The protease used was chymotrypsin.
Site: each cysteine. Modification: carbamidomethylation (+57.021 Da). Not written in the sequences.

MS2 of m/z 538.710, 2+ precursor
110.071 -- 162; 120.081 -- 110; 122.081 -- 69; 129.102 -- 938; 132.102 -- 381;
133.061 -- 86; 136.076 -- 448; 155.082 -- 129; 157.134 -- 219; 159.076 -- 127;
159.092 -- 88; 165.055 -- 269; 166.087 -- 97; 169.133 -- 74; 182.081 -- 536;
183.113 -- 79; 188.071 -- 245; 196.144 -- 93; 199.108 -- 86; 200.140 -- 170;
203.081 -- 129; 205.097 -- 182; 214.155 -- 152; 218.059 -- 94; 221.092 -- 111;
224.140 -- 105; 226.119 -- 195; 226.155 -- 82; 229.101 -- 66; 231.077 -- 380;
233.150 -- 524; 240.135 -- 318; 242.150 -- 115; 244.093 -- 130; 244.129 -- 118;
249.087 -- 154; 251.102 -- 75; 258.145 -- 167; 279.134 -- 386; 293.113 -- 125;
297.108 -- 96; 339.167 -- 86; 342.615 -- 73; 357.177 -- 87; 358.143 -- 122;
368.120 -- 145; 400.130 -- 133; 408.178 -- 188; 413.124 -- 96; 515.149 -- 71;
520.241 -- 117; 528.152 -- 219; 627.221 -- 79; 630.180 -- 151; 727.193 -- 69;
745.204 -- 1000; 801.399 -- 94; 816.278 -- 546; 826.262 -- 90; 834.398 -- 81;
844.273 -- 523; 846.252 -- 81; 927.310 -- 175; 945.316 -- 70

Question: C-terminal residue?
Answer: L/I = leucine or isoleucine.

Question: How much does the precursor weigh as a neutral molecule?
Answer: 1075.405 Da, obtained as 2 × (m/z − 1.00728).

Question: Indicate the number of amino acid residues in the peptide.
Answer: Peptide length = 9 residues.

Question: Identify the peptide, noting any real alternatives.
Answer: GCCHDDVTL
Certainty: 99%

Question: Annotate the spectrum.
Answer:
110.07  immonium H
132.10  y1
218.06  b2
233.15  y2
368.12  int HDD
413.12  int CHD
515.15  b4
528.15  int CHDD
630.18  b5
727.19  b6-H2O
745.20  b6
816.28  a7
826.26  b7-H2O
844.27  b7
927.31  b8-H2O
945.32  b8

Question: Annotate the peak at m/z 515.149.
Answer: It is b4 at m/z 515.149: the first 4 residues (GCCH), charge 1+.